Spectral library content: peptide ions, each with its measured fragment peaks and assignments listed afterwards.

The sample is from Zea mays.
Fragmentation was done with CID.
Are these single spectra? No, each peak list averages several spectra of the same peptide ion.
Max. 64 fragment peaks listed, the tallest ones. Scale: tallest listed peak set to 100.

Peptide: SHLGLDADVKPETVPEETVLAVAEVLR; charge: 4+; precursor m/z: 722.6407
-----
338.177 [5] = b3,
356.138 [10] = internal PEE,
387.264 [8] = y3,
439.174 [19],
457.184 [10] = internal PEET,
516.306 [25] = y4,
587.342 [67] = y5,
634.306 [16],
640.307 [13] = b18+++,
667.328 [24],
673.332 [10] = b19+++,
682.336 [9] = b13++,
686.409 [78] = y6,
711.360 [15],
713.893 [6],
717.874 [6],
718.378 [6] = precursor-NH3++++,
731.870 [46] = b14++,
757.446 [100] = y7,
809.368 [11] = b8,
844.916 [14] = b16++,
870.528 [71] = y8,
908.434 [12] = b9,
909.437 [22] = b17++,
937.952 [5],
950.954 [33] = b18-H2O++,
959.960 [29] = b18++,
969.594 [10] = y9,
1000.488 [12] = b19-H2O++,
1009.495 [20] = b19++,
1070.645 [5] = y10,
1101.557 [8] = b21++
-----
ID confidence: secure, 99%